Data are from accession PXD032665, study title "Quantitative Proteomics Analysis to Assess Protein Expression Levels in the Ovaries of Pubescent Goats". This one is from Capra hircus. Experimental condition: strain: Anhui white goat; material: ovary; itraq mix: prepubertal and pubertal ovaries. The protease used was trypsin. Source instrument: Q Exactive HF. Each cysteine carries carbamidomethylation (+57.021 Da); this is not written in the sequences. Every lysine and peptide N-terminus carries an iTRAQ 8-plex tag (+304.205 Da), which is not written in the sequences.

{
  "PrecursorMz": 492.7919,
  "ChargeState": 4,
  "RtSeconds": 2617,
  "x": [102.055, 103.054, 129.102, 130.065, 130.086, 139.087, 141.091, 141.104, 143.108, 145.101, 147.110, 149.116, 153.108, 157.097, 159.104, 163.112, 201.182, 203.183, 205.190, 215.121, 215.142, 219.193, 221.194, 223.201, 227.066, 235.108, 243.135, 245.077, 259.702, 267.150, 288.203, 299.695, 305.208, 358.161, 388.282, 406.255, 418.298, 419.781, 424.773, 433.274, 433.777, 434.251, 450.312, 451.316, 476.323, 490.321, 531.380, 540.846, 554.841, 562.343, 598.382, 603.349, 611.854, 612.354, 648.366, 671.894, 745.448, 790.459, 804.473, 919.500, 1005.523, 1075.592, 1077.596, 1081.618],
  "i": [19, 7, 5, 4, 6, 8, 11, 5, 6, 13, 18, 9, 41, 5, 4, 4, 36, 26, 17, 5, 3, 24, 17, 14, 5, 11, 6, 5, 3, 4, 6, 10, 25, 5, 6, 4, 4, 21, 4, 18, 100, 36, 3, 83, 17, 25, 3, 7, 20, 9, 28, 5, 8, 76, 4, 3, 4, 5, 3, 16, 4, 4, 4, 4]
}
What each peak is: 451.32 is y1 +K, 598.38 is y2 +F, 299.70 is y2^2, 745.45 is y3 +F, 434.25 is b1 +E, 433.78 is b2^2 +K, 490.32 is b3^2 +L, 554.84 is b4^2 +E, 612.35 is b5^2 +D, 424.77 is b2-H2O^2, 603.35 is b5-H2O^2, 406.26 is a1, 227.07 is internal ED-H2O, 245.08 is internal ED, 358.16 is internal LED, 790.46 is internal KLED, 102.06 is immonium E, 305.21 is cleaved tag
Plausible peptides:
1) EKLEDFFK | secure
Calculated monoisotopic mass: 1967.1496 Da
Mass error: -5.6 ppm
Intensity explained: 50%
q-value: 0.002
Taxon: Capra hircus
Observed mass: 1967.138 Da
Order not shown by the fragments: none